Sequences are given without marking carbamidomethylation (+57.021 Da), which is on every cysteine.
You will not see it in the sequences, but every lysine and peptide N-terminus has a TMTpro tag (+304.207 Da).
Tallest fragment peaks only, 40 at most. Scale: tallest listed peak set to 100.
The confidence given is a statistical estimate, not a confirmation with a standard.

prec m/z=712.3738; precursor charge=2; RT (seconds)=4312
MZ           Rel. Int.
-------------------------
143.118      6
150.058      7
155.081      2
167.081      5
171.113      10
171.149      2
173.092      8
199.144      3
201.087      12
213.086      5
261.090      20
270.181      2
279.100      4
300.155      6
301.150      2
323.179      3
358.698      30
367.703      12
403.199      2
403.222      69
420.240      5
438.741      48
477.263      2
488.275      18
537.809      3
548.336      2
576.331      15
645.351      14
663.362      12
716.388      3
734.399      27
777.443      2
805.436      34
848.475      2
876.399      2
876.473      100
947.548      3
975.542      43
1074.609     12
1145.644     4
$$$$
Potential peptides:
* DGVSAAAVVAEM (confidence 99%)
Molecular formula: C54[13C]7H103N13[15N]2O21S
Matched intensity: 65%
Bond coverage: 11 of 11
Protein: Glucose 1,6-bisphosphate synthase (Pgm2l1, Q8CAA7)
Protein positions: 448-459
Species: Mus musculus
Termini: one end was not made by the enzyme
Order taken from the database: none
Annotation:
150.058  y1 +M
279.100  y2 +E
420.240  b1 +D
477.263  b2 +G
576.331  b3 +V
663.362  b4 +S
734.399  b5 +A
805.436  b6 +A
876.473  b7 +A
975.542  b8 +V
1074.609  b9 +V
1145.644  b10 +A
261.090  y2-H2O
645.351  b4-H2O
716.388  b5-H2O
548.336  a3
777.443  a6
848.475  a7
947.548  a8
143.118  int(AV-CO)
171.113  int(AV)
171.149  int(VV-CO)
173.092  int(AE-CO)
199.144  int(VV)
201.087  int(AE)
270.181  int(AVV)
300.155  int(VAE)
301.150  int(SAAA)

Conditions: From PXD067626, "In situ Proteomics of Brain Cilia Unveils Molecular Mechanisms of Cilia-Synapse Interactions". The specimen is from Mus musculus. Recorded for this sample: extract: streptavidin-enriched biotinylated proteins; fraction: fraction 2. Protein digestion was performed with trypsin. Method used for fragmentation: HCD.